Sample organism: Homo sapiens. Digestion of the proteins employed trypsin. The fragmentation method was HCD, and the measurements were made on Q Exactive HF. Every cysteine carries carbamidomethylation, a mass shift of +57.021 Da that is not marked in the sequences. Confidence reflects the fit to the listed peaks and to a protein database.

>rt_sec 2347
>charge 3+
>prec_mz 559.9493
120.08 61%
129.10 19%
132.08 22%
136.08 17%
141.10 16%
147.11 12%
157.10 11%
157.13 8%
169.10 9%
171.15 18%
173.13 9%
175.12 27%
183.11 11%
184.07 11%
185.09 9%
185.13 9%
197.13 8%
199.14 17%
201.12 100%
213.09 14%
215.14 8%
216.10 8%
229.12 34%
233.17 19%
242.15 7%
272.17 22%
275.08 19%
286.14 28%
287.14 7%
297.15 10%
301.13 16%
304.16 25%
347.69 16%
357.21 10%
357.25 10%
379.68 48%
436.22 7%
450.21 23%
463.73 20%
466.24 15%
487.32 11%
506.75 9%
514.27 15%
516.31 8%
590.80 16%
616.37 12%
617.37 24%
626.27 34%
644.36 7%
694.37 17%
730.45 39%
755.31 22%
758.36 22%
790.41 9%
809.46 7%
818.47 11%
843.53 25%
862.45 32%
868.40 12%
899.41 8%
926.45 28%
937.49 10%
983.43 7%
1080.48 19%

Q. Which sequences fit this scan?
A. VVLASQPDLECGFSR
How sure: 0.99

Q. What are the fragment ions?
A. 175.12 y1, 466.24 y4, 626.27 y5, 755.31 y6, 868.40 y7, 983.43 y8, 1080.48 y9, 199.14 b2, 171.15 a2, 120.08 Imm-F

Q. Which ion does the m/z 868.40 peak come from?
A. Ion y7 is the peak at m/z 868.40: the last 7 residues (LECGFSR), charge 1+.

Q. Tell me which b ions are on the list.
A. b2.

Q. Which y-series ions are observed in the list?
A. y1, y4, y5, y6, y7, y8 and y9.

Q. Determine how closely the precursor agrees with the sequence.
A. The error is +4.1 ppm relative to the theoretical m/z of 559.9470.